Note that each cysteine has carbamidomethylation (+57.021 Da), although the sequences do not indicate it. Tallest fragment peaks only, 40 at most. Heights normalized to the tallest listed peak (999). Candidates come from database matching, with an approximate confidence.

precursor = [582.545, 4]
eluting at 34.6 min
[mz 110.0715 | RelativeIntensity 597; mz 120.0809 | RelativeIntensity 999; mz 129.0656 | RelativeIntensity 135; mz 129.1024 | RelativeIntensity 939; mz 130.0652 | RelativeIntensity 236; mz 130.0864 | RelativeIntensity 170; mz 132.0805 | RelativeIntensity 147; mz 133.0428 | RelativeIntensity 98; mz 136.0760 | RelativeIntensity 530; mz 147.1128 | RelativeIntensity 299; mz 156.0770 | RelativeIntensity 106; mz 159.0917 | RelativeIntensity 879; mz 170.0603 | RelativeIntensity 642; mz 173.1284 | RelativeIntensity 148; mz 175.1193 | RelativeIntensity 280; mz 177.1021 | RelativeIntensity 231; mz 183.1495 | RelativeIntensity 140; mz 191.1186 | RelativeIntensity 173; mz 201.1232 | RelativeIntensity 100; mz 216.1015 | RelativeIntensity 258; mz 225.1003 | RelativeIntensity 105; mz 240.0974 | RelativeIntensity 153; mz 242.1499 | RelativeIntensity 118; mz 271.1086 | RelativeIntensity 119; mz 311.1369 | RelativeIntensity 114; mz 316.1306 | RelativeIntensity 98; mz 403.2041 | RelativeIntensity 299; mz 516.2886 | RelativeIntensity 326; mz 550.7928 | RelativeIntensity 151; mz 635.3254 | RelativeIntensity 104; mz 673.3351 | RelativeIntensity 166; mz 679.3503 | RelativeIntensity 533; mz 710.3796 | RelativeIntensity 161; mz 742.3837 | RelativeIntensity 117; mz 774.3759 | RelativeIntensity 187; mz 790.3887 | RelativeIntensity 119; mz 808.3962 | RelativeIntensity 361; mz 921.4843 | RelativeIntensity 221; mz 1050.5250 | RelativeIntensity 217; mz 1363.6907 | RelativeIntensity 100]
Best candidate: WEQALQAHNAKELEYLNNR (prob. 0.99)
PTMs: none
Calculated monoisotopic mass: 2326.1454 Da
Intensity explained: 43%
Backbone bonds with an ion: 9 of 18
Assigned peaks:
110.0715 H immonium
136.0760 Y immonium
159.0917 W immonium
175.1193 y1
242.1499 LQ internal
316.1306 b2
403.2041 y3
516.2886 y4
679.3503 y5
790.3887 y6-H2O
808.3962 y6
921.4843 y7
1050.5250 y8
1363.6907 y11

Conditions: Experimental condition: run type: standard. The experiment used HCD for fragmentation. Origin: chemical peptide synthesis.